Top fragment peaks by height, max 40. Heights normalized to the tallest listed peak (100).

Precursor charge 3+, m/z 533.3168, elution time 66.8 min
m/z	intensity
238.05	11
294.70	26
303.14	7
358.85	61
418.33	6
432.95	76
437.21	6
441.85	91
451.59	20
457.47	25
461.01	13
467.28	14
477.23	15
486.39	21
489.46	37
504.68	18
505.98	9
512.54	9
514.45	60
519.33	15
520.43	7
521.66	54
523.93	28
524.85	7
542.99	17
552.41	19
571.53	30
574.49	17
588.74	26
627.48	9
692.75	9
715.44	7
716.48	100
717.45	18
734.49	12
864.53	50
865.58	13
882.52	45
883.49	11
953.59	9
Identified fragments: 457.47 = y4, 514.45 = y5 +G, 627.48 = y6 +L, 882.52 = y9 +PGT, 441.85 = y9++, 505.98 = y10++ +Q, 418.33 = b1 +(tmtpro)-I, 489.46 = b2 +A, 716.48 = b4 +VQ, 486.39 = b7++ +PGT, 542.99 = b8++ +L, 571.53 = b9++ +G, 717.45 = b4 isotope, 883.49 = y9 isotope
Call: (tmtpro)-IAVQPGTLGPQGR [very strong]
PTMs: a TMTpro tag on the N-terminus; Precursor error: +0.8 ppm; Share of listed intensity explained: 47%; Species: Mus musculus; Neutral mass: 1596.929 Da

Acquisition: The sample derives from Mus musculus. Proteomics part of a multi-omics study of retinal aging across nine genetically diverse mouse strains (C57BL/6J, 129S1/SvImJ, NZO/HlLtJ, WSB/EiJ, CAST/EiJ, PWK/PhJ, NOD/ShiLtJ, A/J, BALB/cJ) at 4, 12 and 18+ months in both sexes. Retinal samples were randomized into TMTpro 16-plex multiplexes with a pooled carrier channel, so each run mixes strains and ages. Conditions of this sample: material: retina; mixed conditions: nine mouse strains at 4, 12 and 18 months, both sexes, plus pooled carrier channel. The proteins underwent trypsin digestion. How were the spectra acquired? On Orbitrap Eclipse, using CID. The fragment scans are low resolution (about ±0.5 m/z).